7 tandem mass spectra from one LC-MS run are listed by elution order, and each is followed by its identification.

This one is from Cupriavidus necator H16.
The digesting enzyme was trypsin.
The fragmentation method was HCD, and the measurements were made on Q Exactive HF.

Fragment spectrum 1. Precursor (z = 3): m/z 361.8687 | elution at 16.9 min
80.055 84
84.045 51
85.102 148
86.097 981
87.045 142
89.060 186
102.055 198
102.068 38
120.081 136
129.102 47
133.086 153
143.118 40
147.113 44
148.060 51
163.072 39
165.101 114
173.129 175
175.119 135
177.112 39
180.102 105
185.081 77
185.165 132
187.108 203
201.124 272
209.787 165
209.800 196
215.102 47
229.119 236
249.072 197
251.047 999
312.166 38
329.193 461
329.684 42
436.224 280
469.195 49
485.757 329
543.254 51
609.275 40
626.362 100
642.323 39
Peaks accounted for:
ion	m/z
y1 +R	175.12
y3 +PG	329.19
y3++	165.10
y7++	436.22
y8++ +V	485.76
b5	626.36
y3-NH3	312.17
a2	185.17
internal RQEE	543.25
immonium E-H2O	84.05
immonium L/I	86.10
immonium E	102.06
Candidates:
* LVRQEEPGR, confident
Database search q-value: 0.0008
Observed mass: 1082.584 Da
Residues the ladder does not order: R3-E5, P7-G8

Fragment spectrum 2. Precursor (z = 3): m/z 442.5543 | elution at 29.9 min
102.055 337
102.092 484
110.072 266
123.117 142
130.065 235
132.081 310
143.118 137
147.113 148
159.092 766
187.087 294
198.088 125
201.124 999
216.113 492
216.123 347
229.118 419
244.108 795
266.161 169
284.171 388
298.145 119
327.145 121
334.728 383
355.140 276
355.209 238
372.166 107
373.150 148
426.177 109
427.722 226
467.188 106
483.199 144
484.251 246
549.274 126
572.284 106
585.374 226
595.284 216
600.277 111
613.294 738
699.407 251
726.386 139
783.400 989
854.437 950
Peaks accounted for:
ion	m/z
y1 +K	147.11
y2 +H	284.17
y3 +A	355.21
y4 +E	484.25
y5 +E	613.29
y7 +GI	783.40
y8 +A	854.44
y8++	427.72
y10++ +GW	549.27
b2 +VE	229.12
b6	600.28
y2-H2O	266.16
y5-H2O	595.28
y5-H2O++	298.15
a2	201.12
a6	572.28
internal GW-CO	216.11
internal GW	244.11
internal EGW-H2O	355.14
internal GWAG	372.17
internal EGW	373.15
internal EEAH	467.19
immonium E	102.06
immonium H	110.07
immonium W	159.09
Candidates:
* VEGWAGIEEAHK, confident
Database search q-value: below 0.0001
Observed mass: 1324.641 Da
Residues the ladder does not order: V1-E2, G3-W4

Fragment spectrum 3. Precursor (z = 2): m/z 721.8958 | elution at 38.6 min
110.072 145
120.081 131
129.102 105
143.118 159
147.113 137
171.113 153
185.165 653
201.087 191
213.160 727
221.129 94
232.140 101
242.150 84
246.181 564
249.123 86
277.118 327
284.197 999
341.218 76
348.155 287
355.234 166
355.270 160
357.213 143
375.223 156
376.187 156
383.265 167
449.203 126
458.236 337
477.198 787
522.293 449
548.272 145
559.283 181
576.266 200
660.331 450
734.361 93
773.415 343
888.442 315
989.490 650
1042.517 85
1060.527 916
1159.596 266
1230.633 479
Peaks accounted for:
ion	m/z
y2 +GR	232.14
y4 +PE	458.24
y5 +T	559.28
y6 +T	660.33
y7 +I	773.42
y8 +D	888.44
y9 +T	989.49
y10 +A	1060.53
y11 +V	1159.60
y12 +A	1230.63
b2 +VI	213.16
b3 +A	284.20
b4 +V	383.27
y10-H2O	1042.52
a2	185.17
a4	355.27
internal AV-CO	143.12
internal AV	171.11
internal AVA	242.15
internal IAVA	355.23
Candidates:
* VIAVATDITTPEGR, confident
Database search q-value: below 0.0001
Observed mass: 1441.777 Da
Residues the ladder does not order: V1-I2, P11-E12, G13-R14

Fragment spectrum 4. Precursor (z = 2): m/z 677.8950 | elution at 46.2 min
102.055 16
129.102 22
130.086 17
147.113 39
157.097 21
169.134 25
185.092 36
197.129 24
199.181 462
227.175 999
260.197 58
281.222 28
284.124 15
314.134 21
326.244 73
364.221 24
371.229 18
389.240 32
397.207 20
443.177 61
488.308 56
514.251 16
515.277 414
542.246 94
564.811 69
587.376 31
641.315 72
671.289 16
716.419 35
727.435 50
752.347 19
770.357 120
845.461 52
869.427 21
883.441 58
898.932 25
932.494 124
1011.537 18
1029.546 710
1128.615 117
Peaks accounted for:
ion	m/z
y1 +K	147.11
y2 +I	260.20
y3 +E	389.24
y4 +V	488.31
y5 +V	587.38
y6 +E	716.42
y7 +E	845.46
y8 +S	932.49
y9 +P	1029.55
y9++	515.28
y10 +V	1128.62
y10++	564.81
b2 +IL	227.18
b3 +V	326.24
y1-H2O	129.10
y1-NH3	130.09
y3-H2O	371.23
y9-H2O	1011.54
a2	199.18
internal PS-CO	157.10
internal VP-CO	169.13
internal PS	185.09
internal VP	197.13
internal PSE	314.13
internal PSEE	443.18
internal PSEEV	542.25
internal PSEEVV	641.32
immonium E	102.06
Candidates:
* ILVPSEEVVEIK, confident
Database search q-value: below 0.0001
Observed mass: 1353.775 Da
Residues the ladder does not order: none

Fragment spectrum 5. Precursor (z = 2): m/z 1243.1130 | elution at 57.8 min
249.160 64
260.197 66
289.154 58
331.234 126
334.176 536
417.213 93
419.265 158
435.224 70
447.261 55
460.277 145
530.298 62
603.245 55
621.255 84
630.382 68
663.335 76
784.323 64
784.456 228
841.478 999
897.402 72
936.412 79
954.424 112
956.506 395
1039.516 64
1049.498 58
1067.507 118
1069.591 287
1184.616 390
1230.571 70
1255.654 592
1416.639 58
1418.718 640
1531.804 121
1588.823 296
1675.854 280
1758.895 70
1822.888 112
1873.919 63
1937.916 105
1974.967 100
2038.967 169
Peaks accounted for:
ion	m/z
y2 +IK	260.20
y3 +A	331.23
y4 +E	460.28
y6 +GL	630.38
y8 +PG	784.46
y9 +G	841.48
y10 +D	956.51
y11 +I	1069.59
y12 +D	1184.62
y13 +A	1255.65
y14 +Y	1418.72
y15 +L	1531.80
y16 +G	1588.82
y17 +S	1675.85
y18 +M[+15.9949]	1822.89
y19 +D	1937.92
y20 +T	2038.97
b3 +IGY	334.18
b4 +I	447.26
b6 +TD	663.34
b8 +M[+15.9949]S	897.40
b9 +G	954.42
b10 +L	1067.51
b11 +Y	1230.57
b13 +AD	1416.64
y18-CH4SO	1758.90
y19-CH4SO	1873.92
y20-CH4SO	1974.97
b5-H2O	530.30
b9-H2O	936.41
b10-H2O	1049.50
a4	419.27
a10	1039.52
internal GYIT	435.22
Candidates:
* IGYITDM[+15.9949]SGLYADIDGPGGLEAIK, confident
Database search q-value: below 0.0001
Observed mass: 2484.211 Da
Residues the ladder does not order: I1-Y3, P17-G18, G19-L20, I23-K24

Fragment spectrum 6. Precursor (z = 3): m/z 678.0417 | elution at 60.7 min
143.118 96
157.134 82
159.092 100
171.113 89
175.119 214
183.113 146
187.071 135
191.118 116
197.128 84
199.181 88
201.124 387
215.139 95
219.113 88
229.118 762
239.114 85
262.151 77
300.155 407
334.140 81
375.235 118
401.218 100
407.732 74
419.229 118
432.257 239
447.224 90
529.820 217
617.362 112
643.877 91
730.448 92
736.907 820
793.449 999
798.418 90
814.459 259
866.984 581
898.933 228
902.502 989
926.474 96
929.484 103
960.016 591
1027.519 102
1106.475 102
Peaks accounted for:
ion	m/z
y1 +R	175.12
y3 +TV	375.24
y5 +LE	617.36
y6 +I	730.45
y9++ +RTA	529.82
y11++ +ID	643.88
y13++ +DA	736.91
y14++ +L	793.45
y15++ +F	866.98
y16++ +A	902.50
y17++ +D	960.02
b2 +LD	229.12
b3 +A	300.16
b4 +F	447.22
a2	201.12
a4	419.23
internal DA	187.07
internal AF-CO	191.12
internal AF	219.11
internal DAF	334.14
Candidates:
* LDAFLDAIDRTAILETVR, confident
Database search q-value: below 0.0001
Observed mass: 2031.103 Da
Residues the ladder does not order: D6-A7, I8-D9, R10-A12, L14-E15, T16-V17

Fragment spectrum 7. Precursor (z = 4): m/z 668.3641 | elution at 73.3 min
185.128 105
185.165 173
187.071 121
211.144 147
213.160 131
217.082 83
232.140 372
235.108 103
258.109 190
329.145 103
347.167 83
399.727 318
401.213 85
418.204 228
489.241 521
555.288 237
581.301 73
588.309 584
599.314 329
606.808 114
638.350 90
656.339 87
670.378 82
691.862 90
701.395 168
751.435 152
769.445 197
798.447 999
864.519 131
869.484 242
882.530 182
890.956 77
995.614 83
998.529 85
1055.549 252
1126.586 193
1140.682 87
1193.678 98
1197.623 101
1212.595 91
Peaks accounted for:
ion	m/z
y2 +GR	232.14
y3 +D	347.17
y4 +A	418.20
y5 +A	489.24
y6 +V	588.31
y7 +I	701.40
y8 +P	798.45
y8++	399.73
y9 +A	869.48
y10 +E	998.53
y11 +G	1055.55
y12 +A	1126.59
y13 +A	1197.62
y13++	599.31
b2 +VL	213.16
b8	769.45
b9 +L	882.53
b10 +L	995.61
y12-NH3++	555.29
b7-H2O	638.35
b8-H2O	751.44
b9-H2O	864.52
b12-H2O	1193.68
a2	185.17
internal AL	185.13
internal DA	187.07
internal PI	211.14
internal SE	217.08
internal YA	235.11
internal AGE	258.11
internal AAGE	329.15
Candidates:
* VLGTVDALLLSEVYAAGEAPIVAADGR, confident
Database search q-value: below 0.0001
Observed mass: 2669.427 Da
Residues the ladder does not order: V1-L2, G3-L8, S11-Y14, G26-R27